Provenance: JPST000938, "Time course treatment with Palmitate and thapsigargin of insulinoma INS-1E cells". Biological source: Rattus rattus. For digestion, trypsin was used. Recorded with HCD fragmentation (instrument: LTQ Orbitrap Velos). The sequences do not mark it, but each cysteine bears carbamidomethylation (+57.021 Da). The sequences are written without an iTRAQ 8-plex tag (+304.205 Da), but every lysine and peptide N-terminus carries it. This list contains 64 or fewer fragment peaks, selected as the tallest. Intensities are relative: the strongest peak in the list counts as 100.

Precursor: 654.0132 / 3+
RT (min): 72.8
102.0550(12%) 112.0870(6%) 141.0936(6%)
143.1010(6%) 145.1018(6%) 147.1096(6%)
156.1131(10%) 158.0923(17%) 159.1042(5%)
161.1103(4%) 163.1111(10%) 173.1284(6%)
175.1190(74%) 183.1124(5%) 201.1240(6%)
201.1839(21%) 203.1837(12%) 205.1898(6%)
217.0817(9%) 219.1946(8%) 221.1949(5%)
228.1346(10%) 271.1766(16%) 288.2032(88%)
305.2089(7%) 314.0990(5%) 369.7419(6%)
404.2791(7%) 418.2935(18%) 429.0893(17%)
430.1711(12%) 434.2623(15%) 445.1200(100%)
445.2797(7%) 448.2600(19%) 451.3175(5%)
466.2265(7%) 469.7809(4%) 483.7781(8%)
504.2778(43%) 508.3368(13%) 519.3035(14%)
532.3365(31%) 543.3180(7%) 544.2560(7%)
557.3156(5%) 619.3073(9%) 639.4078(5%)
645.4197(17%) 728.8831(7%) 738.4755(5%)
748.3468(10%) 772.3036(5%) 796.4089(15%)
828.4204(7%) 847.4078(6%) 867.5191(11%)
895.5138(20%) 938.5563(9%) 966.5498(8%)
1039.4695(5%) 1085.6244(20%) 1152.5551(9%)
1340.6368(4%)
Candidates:
- LNLVEAFVEDSELR, carrying a sodium ion in place of a proton (+21.982 Da) at an undetermined site	0.90
Source protein: DNA mismatch repair protein Msh2 (Msh2, P54275) | Residues: 360-373
Explained peaks: 288.20: y2, 175.12: y1, 504.28: y4, 532.34: b2, 895.51: b5, 418.29: b1, 645.42: b3, 158.09: y1-NH3, 271.18: y2-NH3, 102.06: imm E, 867.52: a5, 228.13: int. NL, 748.35: y6, 938.56: a6, 619.31: y5, 217.08: int. SE, 966.55: b6, 305.21: cleaved tag, 112.09: imm R-NH3, 847.41: y7